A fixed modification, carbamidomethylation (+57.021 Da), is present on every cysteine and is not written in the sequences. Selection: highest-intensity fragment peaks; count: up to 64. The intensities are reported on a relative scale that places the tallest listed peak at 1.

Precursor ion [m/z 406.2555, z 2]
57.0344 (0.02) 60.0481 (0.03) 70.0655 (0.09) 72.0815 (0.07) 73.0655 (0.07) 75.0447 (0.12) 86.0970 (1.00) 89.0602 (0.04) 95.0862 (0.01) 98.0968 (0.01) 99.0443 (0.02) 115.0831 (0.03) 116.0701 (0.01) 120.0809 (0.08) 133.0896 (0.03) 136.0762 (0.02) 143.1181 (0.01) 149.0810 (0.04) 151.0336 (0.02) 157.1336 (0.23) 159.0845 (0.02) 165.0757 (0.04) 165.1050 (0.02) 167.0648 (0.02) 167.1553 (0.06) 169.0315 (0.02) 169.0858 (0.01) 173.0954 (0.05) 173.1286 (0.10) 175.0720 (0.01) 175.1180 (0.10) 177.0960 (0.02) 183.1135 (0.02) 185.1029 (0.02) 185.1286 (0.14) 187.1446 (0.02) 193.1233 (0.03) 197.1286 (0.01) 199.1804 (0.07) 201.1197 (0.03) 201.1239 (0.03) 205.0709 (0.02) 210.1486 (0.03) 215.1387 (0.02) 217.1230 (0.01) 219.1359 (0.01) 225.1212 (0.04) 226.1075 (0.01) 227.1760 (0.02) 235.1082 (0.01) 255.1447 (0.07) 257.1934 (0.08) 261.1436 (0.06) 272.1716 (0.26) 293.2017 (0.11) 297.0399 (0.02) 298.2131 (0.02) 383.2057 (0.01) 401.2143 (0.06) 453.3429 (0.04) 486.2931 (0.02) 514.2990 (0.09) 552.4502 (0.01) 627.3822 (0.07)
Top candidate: LALLEPR
Est. probability: 98%
Mods: none; Monoisotopic mass: 810.4963 Da; Precursor error: +0.1 ppm; Share of listed intensity explained: 57%; Bonds covered: 5 of 6; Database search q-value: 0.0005; Observed mass: 810.496 Da
Annotation: immonium P 70.0655; immonium L/I 86.0970; a2 157.1336; y1 175.1180; b2 185.1286; internal LL-CO 199.1804; internal LL 227.1760; y2-NH3 255.1447; y2 272.1716; b3 298.2131; y3-H2O 383.2057; y3 401.2143; y4 514.2990; y5 627.3822

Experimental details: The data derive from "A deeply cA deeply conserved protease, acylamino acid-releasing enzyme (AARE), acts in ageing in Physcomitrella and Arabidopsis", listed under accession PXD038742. Conditions of this sample: organism: Physcomitrella patens. The proteins underwent trypsin digestion. Source instrument: Q Exactive.